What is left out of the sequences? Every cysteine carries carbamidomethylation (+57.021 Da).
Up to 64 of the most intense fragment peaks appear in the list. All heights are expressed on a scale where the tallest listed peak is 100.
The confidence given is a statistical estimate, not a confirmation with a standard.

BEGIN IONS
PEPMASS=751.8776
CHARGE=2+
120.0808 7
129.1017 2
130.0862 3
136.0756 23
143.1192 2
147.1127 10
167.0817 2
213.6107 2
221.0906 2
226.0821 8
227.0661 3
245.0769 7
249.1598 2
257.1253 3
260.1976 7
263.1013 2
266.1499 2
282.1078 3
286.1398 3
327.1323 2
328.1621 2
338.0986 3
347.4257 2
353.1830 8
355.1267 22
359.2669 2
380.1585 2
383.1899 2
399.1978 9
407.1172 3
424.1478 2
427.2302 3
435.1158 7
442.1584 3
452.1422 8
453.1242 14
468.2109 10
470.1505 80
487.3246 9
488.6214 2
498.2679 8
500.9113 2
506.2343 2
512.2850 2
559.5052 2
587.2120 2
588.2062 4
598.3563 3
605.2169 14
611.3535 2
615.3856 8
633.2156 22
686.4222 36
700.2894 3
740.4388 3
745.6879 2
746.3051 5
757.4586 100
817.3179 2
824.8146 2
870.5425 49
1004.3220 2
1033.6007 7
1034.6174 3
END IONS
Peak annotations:
147.1127  y1 +K
260.1976  y2 +L
359.2669  y3 +V
487.3246  y4 +Q
615.3856  y5 +Q
686.4222  y6 +A
757.4586  y7 +A
870.5425  y8 +I
1033.6007  y9 +Y
226.0821  b2 +[-18.0106]-EN
355.1267  b3 +E
470.1505  b4 +D
633.2156  b5 +Y
746.3051  b6 +I
129.1017  y1-H2O
130.0862  y1-NH3
598.3563  y5-NH3
740.4388  y7-NH3
338.0986  b3-NH3
452.1422  b4-H2O
453.1242  b4-NH3
327.1323  a3
442.1584  a4
227.0661  int. ED-H2O
245.0769  int. ED
257.1253  int. QQ
328.1621  int. AQQ
399.1978  int. AAQQ
427.2302  int. AQQV
136.0756  immonium Y
Possible peptides:
#1 [-18.0106]-ENEDYIAAQQVLK	more likely than not, 75%
Measured neutral mass: 1501.741 Da

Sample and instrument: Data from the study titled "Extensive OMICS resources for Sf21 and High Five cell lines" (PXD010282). Organisms in this study: Spodoptera frugiperda and Trichoplusia ni. Sample conditions: strain: High Five; material: cells; extract: tryptic peptides, high pH reversed-phase prefractionated; method: MaxQuant Andromeda peak list, HCD FTMS. Protease for the digest: trypsin. The peak lists were processed by MaxQuant, which moves fragments of known charge to their 1+ m/z.